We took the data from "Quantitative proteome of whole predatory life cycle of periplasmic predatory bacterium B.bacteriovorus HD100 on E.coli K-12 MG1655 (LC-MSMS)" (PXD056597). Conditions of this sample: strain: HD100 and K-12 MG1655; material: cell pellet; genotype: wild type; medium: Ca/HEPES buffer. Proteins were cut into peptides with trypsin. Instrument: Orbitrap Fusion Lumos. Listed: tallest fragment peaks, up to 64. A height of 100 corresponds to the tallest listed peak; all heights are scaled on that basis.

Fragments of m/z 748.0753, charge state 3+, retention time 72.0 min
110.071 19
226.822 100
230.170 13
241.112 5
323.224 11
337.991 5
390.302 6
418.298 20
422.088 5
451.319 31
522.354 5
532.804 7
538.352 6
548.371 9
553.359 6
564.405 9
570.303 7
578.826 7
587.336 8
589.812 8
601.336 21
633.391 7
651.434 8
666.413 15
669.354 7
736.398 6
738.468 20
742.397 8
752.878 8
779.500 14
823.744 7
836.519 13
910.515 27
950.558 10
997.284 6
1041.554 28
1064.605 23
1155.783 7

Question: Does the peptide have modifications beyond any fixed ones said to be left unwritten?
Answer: Modified: yes (a TMTpro tag on the N-terminus and a TMTpro tag on K15).

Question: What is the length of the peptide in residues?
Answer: 15 residues long.

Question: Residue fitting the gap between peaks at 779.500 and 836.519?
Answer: Delta = 57.019; match: glycine (G) (residue mass 57.021).

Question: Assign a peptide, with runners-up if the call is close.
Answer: [TMTpro]-ITFLGNNHMGDSSLK[TMTpro]
Match confidence: 99%

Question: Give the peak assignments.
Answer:
451.319: y1
1041.554: y7
910.515: y6
1064.605: b7
601.336: b8²⁺
418.298: b1
738.468: y4
110.071: immonium H
666.413: b3
779.500: b4
836.519: b5
950.558: b6
564.405: y2
742.397: prec-NH3³⁺
752.878: b11²⁺
651.434: y3
589.812: y8²⁺
390.302: a1